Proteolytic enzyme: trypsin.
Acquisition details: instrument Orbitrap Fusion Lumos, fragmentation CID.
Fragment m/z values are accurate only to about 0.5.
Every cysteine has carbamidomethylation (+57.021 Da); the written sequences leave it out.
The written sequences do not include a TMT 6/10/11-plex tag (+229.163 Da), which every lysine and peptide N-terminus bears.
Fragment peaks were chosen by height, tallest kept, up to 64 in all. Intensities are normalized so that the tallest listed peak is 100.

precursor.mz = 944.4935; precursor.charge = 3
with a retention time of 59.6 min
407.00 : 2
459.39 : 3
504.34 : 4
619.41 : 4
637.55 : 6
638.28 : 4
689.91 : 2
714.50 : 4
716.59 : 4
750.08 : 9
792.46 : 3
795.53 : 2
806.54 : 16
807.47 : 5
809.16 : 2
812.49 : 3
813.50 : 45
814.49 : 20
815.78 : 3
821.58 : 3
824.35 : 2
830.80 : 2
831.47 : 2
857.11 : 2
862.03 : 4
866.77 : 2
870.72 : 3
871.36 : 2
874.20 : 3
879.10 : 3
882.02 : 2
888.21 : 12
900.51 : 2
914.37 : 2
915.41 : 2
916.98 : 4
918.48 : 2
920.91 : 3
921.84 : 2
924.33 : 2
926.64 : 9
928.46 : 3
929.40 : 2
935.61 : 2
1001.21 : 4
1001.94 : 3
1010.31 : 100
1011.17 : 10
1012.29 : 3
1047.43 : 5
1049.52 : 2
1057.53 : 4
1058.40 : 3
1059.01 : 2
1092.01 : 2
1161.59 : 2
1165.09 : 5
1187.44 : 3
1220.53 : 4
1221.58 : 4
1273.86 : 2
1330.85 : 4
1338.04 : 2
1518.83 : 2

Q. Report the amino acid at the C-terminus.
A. K (lysine).

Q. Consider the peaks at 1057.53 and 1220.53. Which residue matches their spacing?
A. The gap amounts to 163.00; the matching residue is tyrosine (Y) at residue mass 163.06.

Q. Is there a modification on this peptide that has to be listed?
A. Negative.

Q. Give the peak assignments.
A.
459.39  b2
504.34  y2
619.41  y3
637.55  b8^2
714.50  b10^2
750.08  b11^2
806.54  b12^2
813.50  y5
814.49  y5 isotope
879.10  b13-H2O^2
888.21  b13^2
1010.31  b15^2
1057.53  y7
1058.40  y7 isotope
1187.44  y18^2
1220.53  y8
1221.58  y8 isotope
1330.85  b9

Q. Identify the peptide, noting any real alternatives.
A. NDKEAAGEGPALYEDPPDQK [0.99]

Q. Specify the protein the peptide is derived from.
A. DNA repair nuclease/redox regulator APEX1 (APEX1, P27695), residues 33 to 52.

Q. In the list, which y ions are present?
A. y2, y3, y5, y7, y8 and y18.

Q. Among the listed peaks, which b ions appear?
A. b2, b8, b9, b10, b11, b12, b13 and b15.

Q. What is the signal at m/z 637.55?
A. m/z 637.55: b8^2, the first 8 residues (NDKEAAGE), charge 2+.